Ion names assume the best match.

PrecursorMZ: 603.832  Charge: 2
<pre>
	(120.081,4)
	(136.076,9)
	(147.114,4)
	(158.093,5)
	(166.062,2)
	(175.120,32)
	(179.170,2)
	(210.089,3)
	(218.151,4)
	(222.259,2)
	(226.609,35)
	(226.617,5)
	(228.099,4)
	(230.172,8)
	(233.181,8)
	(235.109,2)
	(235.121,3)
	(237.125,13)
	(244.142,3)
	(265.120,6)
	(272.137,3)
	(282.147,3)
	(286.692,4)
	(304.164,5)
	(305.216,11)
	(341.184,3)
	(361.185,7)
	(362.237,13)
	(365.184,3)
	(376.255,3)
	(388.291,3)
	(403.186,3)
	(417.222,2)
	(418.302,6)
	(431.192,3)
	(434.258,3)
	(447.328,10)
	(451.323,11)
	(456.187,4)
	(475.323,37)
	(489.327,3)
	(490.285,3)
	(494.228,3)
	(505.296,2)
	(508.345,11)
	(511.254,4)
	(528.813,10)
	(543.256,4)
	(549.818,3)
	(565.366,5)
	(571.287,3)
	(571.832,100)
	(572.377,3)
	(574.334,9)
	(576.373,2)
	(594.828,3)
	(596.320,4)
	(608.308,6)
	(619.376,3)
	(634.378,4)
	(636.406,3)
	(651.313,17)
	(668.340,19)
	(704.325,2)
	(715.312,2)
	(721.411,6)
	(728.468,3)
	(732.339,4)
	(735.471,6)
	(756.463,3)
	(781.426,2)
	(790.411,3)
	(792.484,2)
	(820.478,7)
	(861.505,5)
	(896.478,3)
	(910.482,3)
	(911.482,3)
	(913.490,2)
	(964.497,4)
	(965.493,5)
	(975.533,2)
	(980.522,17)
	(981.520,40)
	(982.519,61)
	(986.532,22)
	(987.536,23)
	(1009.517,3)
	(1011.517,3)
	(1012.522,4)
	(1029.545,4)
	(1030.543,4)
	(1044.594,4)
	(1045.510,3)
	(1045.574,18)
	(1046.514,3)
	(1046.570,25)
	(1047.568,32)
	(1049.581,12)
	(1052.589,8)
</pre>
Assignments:
  175.120 y1 +R
  304.164 y2 +E
  732.339 y6
  362.237 b1 +[+304.2071]-G
  475.323 b2 +L
  572.377 b3 +P
  756.463 b5 +PS
  158.093 y1-NH3
  571.287 y5-CH4SO
  668.340 y6-CH4SO
  715.312 y6-NH3
  781.426 y7-CH4SO
  447.328 a2
  728.468 a5
  571.832 p-CH4SO 2+
  594.828 p-H2O 2+
  305.216 cleaved tag
Match: [+304.2071]-GLPPSM[+15.9949]ER
Estimated confidence: highly likely, 90%
Theoretical neutral mass: 1205.6399 Da
Intensity explained: 29%
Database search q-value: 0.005
Likely interfering peptide: [+304.2071]-LSESVVNR (2+, m/z 604.36): y5 574.334, b3 634.378, b4 721.411, y7 790.411, b5 820.478

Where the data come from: The sample was obtained from Mus musculus. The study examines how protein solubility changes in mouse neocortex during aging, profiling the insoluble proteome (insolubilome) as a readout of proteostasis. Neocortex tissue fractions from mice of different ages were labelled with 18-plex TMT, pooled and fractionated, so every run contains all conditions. Recorded for this sample: run type: fraction series; material: neocortex; fraction: basic pH fraction 64. Proteins were proteolysed with trypsin. Fragmentation by HCD; spectra measured on Orbitrap Exploris 480.